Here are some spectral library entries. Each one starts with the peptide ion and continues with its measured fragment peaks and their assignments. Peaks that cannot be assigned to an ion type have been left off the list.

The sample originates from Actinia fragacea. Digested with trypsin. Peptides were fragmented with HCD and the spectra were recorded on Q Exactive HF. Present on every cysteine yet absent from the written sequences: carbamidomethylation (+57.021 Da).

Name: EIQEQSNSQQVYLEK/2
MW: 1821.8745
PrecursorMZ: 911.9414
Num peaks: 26
101.072 68 immonium Q
129.102 23 y1-18
130.087 17 y1-17
147.113 48 y1
215.139 55 a2
225.124 24 b2-18
243.135 34 b2
258.145 31 y2-18
276.156 37 y2
353.182 51 b3-18
371.192 35 b3
386.166 17 int QEQ
389.239 50 y3
482.227 18 b4-18
552.304 100 y4
651.373 31 y5
779.429 21 y6
781.873 24 y13-18^2+
994.523 29 y8
1108.563 37 y9
1178.568 12 y10-17
1195.595 84 y10
1306.626 24 y11-17
1323.657 37 y11
1435.663 16 y12-17
1452.690 33 y12
ID confidence: 90%